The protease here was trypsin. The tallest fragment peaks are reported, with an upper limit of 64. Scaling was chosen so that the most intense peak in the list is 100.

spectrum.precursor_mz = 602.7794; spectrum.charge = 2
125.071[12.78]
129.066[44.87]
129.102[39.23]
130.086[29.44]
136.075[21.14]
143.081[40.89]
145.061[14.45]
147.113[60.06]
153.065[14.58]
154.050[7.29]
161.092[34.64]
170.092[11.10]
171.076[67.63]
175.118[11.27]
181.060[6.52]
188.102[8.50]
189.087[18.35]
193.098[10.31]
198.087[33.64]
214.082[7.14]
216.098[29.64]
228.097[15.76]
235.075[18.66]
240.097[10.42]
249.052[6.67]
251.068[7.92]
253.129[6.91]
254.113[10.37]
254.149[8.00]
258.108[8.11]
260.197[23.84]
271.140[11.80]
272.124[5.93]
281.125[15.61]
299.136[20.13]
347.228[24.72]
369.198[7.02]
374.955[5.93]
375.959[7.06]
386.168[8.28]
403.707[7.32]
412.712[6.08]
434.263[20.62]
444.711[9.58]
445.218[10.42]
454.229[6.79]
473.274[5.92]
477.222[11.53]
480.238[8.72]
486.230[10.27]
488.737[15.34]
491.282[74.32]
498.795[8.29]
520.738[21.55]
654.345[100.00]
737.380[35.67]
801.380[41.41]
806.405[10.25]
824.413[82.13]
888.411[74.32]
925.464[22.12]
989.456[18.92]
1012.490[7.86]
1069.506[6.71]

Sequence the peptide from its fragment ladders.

A neutral mass of 1203.544 Da follows from the precursor at m/z 602.7794 with charge 2+.

The y-ion series, read from the C-terminus, with a start of 19.018 (water plus a proton):
y1 147.113: +128.095 = K
y2 260.197: +113.084 = L/I
y3 347.228: +87.031 = S
y4 434.263: +87.035 = S
y5 491.282: +57.019 = G
y6 654.345: +163.063 = Y
y7 801.380: +147.035 = M(+15.99)
y8 888.411: +87.031 = S
y9 989.456: +101.045 = T
Whole peptide (MH+) minus the last y ion: 215.10 = maybe N + T, or Q + S; order not shown

b series, N-terminal end first, starting from the mass of a proton (1.007):
b? 129.066: +128.059 = maybe Q, or A + G; order not shown
b? 216.098: +87.032 = S

Sequence with mass gaps: <gap 128.059>STSM[Oxidation]YGSSLK. Read L as L or I.

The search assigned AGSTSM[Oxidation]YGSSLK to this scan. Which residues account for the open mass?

128.059 Da is AG, whose residues add up to 128.059.
The peptide's calculated mass is 1203.544 Da.

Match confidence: confident, 99%
Matched peaks: 129.066 = b2, 129.102 = y1-H2O, 130.086 = y1-NH3, 136.075 = immonium Y, 145.061 = internal-GS, 147.113 = y1, 161.092 = internal-ST-CO, 171.076 = internal-ST-H2O, 188.102 = a3, 189.087 = internal-ST, 198.087 = b3-H2O, 216.098 = b3, 235.075 = internal-SM[Oxidation], 260.197 = y2, 299.136 = b4-H2O, 347.228 = y3, 386.168 = b5-H2O, 412.712 = y8-CH4SO++, 434.263 = y4, 444.711 = y8++, 473.274 = y5-H2O, 486.230 = y9-H2O++, 491.282 = y5, 654.345 = y6, 737.380 = y7-CH4SO, 801.380 = y7, 824.413 = y8-CH4SO, 888.411 = y8, 925.464 = y9-CH4SO, 989.456 = y9, 1012.490 = y10-CH4SO